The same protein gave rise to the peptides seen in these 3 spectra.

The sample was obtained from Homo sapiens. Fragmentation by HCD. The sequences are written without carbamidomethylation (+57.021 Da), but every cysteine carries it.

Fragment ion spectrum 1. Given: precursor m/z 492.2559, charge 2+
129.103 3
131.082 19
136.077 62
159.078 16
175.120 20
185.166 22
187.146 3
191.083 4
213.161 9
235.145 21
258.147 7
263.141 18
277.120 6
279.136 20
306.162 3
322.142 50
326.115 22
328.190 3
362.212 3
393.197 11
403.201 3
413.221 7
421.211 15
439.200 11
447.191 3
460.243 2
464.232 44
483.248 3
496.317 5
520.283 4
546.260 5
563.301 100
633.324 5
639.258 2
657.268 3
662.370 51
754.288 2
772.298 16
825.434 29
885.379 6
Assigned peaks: a2 131.082, immonium Y 136.077, b2 159.078, y1 175.120, internal YV-28 235.145, internal VAS 258.147, internal YV 263.141, y2 306.162, b3 322.142, internal YVV 362.212, y3 393.197, b4-18 403.201, y7^2 413.221, b4 421.211, y4 464.232, prec-18^2 483.248, b5 520.283, y5 563.301, y6 662.370, y7 825.434
Potential peptides:
- SAYVVASMR | very strong, 99%

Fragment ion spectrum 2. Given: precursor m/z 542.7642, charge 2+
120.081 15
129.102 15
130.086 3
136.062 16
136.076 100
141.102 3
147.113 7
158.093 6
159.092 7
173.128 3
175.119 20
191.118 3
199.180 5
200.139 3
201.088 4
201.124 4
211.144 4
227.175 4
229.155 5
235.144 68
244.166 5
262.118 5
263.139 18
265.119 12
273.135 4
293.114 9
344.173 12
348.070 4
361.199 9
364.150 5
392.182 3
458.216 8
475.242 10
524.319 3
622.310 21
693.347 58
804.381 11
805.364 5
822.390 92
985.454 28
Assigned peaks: immonium F 120.081, immonium Y 136.076, y1-17 158.093, immonium W 159.092, y1 175.119, internal EA 201.088, a2 235.144, internal FN 262.118, b2 263.139, internal YE-28 265.119, internal YE 293.114, y2-17 344.173, y2 361.199, internal YEA 364.150, b3 392.182, y3-17 458.216, y3 475.242, y4 622.310, y5 693.347, y6-18 804.381, y6-17 805.364, y6 822.390, y7 985.454
Potential peptides:
- VYEAFNWR | very strong, 99%

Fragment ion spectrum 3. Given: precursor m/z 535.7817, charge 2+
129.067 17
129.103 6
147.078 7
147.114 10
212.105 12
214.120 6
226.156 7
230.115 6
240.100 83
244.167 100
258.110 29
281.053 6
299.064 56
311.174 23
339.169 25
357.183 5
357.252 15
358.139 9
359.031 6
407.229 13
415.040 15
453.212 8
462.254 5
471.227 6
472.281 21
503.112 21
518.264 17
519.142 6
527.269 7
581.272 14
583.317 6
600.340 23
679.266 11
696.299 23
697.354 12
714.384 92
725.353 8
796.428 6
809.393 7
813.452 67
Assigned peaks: y1-18 129.103, y1 147.114, internal VN 214.120, y2-18 226.156, a2 230.115, b2-18 240.100, y2 244.167, b2 258.110, b3-18 339.169, b3 357.183, y3 357.252, internal NQD 358.139, y7^2 407.229, b4-18 453.212, y8-18^2 462.254, b4 471.227, y4 472.281, prec-17^2 527.269, b5-18 581.272, y5-17 583.317, y5 600.340, b6-18 696.299, y6-17 697.354, y6 714.384, y7-17 796.428, y7 813.452
Potential peptides:
- EQVNQDLPK | very strong, 99%

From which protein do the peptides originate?
Phosphoenolpyruvate carboxykinase [GTP], mitochondrial (PCK2, Q16822).

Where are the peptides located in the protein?
SAYVVASMR (181-189), VYEAFNWR (462-469), EQVNQDLPK (616-624).

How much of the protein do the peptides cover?
Out of 640 residues, 26; that is 4%.